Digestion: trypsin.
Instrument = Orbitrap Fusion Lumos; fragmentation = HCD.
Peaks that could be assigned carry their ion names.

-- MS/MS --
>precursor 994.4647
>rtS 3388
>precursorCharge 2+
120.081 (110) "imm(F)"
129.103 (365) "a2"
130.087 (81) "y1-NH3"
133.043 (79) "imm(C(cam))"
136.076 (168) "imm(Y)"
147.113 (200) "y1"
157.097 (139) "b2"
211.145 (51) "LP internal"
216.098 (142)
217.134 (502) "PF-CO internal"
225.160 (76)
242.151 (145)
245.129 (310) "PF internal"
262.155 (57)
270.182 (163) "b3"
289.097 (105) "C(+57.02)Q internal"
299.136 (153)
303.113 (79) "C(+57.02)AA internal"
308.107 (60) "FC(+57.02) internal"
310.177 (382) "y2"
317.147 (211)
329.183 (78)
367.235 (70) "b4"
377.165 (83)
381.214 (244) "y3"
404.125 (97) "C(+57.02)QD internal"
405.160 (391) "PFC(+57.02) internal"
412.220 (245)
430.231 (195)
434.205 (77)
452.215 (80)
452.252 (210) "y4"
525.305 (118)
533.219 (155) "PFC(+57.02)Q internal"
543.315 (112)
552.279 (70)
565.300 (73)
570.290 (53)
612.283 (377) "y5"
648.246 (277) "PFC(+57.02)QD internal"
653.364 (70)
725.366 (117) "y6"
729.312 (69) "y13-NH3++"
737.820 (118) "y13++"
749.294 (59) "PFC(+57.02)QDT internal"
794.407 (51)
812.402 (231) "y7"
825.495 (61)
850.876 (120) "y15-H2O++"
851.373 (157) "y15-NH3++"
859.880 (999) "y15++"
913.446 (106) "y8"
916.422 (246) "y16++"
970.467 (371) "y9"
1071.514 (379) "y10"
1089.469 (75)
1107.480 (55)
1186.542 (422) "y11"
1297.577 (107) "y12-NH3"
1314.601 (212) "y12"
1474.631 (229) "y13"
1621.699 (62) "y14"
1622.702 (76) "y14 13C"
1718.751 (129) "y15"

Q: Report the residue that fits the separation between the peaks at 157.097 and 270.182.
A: With a residue mass of 113.084, leucine or isoleucine (L/I) matches the gap of 113.085.

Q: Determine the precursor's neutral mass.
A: By the relation M = (m/z − 1.00728) × 2, M is 1986.915 Da.

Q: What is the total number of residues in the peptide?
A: Length: 18 residues.

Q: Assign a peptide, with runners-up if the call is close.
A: {"GVLPFC(+57.02)QDTGTSIC(+57.02)AAYK": 0.99}

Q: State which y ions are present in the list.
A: y1, y2, y3, y4, y5, y6, y7, y8, y9, y10, y11, y12, y13, y14, y15 and y16.

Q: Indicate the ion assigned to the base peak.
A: Assignment for m/z 859.880: y15++, i.e. the last 15 residues (PFCQDTGTSICAAYK), charge 2+.

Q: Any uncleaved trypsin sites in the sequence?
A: No site was missed.

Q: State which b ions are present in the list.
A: b2, b3 and b4.